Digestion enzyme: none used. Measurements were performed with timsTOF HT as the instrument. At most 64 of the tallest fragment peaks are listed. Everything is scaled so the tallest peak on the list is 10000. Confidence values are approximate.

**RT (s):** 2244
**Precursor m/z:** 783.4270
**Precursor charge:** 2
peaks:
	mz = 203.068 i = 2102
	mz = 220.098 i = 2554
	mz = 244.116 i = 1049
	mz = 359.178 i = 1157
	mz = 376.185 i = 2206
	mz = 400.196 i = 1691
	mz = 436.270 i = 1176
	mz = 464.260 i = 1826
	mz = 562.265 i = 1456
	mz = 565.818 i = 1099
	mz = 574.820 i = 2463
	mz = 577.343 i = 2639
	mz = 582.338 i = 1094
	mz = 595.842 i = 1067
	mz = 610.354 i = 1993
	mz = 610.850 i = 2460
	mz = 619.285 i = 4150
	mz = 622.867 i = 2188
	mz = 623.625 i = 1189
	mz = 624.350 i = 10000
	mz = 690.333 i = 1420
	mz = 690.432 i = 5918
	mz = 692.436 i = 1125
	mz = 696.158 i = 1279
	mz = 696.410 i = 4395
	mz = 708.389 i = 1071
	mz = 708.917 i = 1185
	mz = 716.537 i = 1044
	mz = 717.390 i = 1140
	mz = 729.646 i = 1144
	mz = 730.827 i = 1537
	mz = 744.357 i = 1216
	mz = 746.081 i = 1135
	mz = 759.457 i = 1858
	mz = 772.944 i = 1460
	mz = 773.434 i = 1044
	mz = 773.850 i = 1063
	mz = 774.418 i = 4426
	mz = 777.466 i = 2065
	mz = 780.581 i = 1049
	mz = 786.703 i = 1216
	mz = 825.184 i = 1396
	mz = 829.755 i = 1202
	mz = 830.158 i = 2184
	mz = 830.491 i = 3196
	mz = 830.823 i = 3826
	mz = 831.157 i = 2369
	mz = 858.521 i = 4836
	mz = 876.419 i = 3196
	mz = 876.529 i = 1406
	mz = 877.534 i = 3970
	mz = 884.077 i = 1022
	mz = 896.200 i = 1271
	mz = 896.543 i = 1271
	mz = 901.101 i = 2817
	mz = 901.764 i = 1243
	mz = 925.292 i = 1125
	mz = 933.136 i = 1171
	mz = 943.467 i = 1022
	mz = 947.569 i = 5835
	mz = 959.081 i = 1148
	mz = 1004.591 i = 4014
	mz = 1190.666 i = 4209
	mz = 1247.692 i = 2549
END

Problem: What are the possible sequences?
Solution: VINHIISVAGWGVSN
P(correct): 0.99

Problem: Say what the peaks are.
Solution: y2-NH3 at 203.068 | y4 at 376.185 | int. GWGV at 400.196 | a4 at 436.270 | b4 at 464.260 | y5 at 562.265 | b5 at 577.343 | b11++ at 595.842 | y6 at 619.285 | b12++ at 624.350 | y7 at 690.333 | b6 at 690.432 | b14-H2O++ at 708.389 | b14++ at 717.390 | b7-H2O at 759.457 | prec-H2O++ at 774.418 | b7 at 777.466 | b8-H2O at 858.521 | y9 at 876.419 | b8 at 876.529 | b9 at 947.569 | b10 at 1004.591 | b11 at 1190.666 | b12 at 1247.692

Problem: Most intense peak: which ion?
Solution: m/z 624.350: b12++, the first 12 residues (VINHIISVAGWG), charge 2+.

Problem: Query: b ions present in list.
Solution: b4, b5, b6, b7, b8, b9, b10, b11, b12 and b14.